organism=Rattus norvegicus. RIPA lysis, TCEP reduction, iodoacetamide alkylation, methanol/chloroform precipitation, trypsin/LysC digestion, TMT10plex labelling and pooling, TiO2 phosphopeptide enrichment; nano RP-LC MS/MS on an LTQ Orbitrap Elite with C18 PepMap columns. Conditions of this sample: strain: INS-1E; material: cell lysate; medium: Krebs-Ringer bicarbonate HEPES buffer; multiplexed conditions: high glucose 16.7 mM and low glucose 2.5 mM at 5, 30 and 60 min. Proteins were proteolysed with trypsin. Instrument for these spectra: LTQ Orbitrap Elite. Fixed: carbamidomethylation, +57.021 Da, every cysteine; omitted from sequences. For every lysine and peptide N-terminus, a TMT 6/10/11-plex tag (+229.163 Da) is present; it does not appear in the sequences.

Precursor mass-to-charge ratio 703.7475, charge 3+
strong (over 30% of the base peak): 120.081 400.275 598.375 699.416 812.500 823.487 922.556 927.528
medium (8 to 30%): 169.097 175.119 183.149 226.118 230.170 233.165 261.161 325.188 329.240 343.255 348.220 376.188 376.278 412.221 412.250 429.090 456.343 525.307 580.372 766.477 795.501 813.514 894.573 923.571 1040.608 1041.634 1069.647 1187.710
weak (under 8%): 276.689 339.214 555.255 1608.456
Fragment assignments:
120.08	F immonium
169.10	internal-AP
175.12	y1+
226.12	internal-PAG
230.17	cleaved tag
233.17	internal-FI-CO
261.16	internal-FI
325.19	internal-PAGV
329.24	b1+
376.19	internal-FID
400.28	b2+
412.22	internal-PISN
525.31	internal-PISNI
580.37	b4-H2O+
598.38	b4+
699.42	y6+
812.50	y7+
823.49	b7+
922.56	b8+
927.53	y8+
1040.61	y9+
Matches: {"VAPTPAGVFIDIPISNIR": "99%"}
PTMs: only the fixed ones; Intensity explained: 77%; Cleavages seen: 10 of 17; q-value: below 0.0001; Protein's organism: Rattus norvegicus